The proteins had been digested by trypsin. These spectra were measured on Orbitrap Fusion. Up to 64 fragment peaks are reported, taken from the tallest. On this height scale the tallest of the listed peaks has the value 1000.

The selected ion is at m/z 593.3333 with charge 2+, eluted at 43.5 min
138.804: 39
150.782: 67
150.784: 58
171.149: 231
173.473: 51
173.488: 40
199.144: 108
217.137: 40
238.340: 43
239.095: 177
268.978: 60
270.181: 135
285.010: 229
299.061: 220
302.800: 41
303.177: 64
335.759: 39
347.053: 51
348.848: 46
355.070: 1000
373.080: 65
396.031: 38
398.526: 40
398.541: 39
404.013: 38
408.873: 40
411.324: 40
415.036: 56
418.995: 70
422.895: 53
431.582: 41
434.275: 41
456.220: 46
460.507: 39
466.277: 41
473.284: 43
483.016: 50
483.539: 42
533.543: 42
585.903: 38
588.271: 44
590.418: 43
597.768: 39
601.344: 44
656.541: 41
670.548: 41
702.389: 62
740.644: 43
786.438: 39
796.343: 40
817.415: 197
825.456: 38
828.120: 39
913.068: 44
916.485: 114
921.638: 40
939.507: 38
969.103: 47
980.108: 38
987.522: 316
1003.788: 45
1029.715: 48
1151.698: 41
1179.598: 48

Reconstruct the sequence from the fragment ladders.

With m/z 593.3333 and charge 2+, the precursor has a neutral mass of 1184.652 Da.

y ladder (C-terminus first), start = water + proton (19.018):
y2 303.177: +284.159 = possibly Q + R
y4 473.284: +170.107 = possibly A + V, or G + L/I
y5 601.344: +128.060 = Q
y6 702.389: +101.045 = T
y7 817.415: +115.026 = D
y8 916.485: +99.070 = V
y9 987.522: +71.037 = A
Difference between MH+ and the last y ion: 198.14 = possibly V + V

With a proton (1.007) as the starting point, the b ladder from the N-terminus reads:
b2 199.144: +198.137 = possibly V + V
b3 270.181: +71.037 = A

Putting the steps together: [198.137 Da]AVDTQ[170.107 Da][284.159 Da]. This is not a full sequence.

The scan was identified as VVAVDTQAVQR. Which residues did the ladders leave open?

VV accounts for the 198.137 gap (calc. 198.137).
AV accounts for the 170.107 gap (calc. 170.106).
QR accounts for the 284.159 gap (calc. 284.160).
The whole peptide comes to 1184.651 Da, against 1184.652 measured.

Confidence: 0.99
Assigned peaks:
171.149  a2
199.144  b2
270.181  b3
303.177  y2
473.284  y4
601.344  y5
702.389  y6
817.415  y7
916.485  y8
987.522  y9